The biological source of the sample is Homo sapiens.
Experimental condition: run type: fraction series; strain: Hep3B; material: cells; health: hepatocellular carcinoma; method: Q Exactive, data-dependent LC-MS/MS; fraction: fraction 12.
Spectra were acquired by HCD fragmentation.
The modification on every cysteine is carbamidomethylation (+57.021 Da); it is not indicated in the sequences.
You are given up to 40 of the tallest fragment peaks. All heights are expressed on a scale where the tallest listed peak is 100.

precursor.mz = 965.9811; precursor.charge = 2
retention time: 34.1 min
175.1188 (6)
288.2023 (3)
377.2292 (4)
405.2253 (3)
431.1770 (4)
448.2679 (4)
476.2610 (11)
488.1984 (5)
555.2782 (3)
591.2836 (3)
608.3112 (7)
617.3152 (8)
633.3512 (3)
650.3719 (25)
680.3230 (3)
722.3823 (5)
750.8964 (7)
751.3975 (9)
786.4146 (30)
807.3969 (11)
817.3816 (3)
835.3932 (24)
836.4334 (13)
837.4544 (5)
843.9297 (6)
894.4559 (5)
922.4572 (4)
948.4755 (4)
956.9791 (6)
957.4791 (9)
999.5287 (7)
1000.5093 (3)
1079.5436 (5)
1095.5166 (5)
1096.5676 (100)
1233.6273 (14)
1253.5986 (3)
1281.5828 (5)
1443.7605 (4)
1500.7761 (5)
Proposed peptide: [+43.0058]-TTNAGPLHPYWPQHLR
Certainty: 0.90
Calculated mass: 1929.9598 Da
Share of listed intensity explained: 76%
Bond coverage: 9 of 15
Source protein: 3-beta-hydroxysteroid-Delta(8),Delta(7)-isomerase (EBP, Q15125)
Neutral mass: 1929.948 Da
Assignments:
175.1188 (6) y1
288.2023 (3) y2
377.2292 (4) ?
405.2253 (3) int. GPLH
431.1770 (4) ?
448.2679 (4) ?
476.2610 (11) int. PQHL
488.1984 (5) ?
555.2782 (3) ?
591.2836 (3) ?
608.3112 (7) ?
617.3152 (8) y9(2+)
633.3512 (3) y5-NH3
650.3719 (25) y5
680.3230 (3) ?
722.3823 (5) y11(2+)
750.8964 (7) y12(2+)
751.3975 (9) y12(2+) M+1
786.4146 (30) y13(2+)
807.3969 (11) ?
817.3816 (3) b8-H2O
835.3932 (24) b8
836.4334 (13) ?
837.4544 (5) ?
843.9297 (6) ?
894.4559 (5) ?
922.4572 (4) ?
948.4755 (4) ?
956.9791 (6) precursor-H2O(2+)
957.4791 (9) precursor-NH3(2+)
999.5287 (7) ?
1000.5093 (3) ?
1079.5436 (5) y8-NH3
1095.5166 (5) b10
1096.5676 (100) y8
1233.6273 (14) y9
1253.5986 (3) a11
1281.5828 (5) b11
1443.7605 (4) y11
1500.7761 (5) y12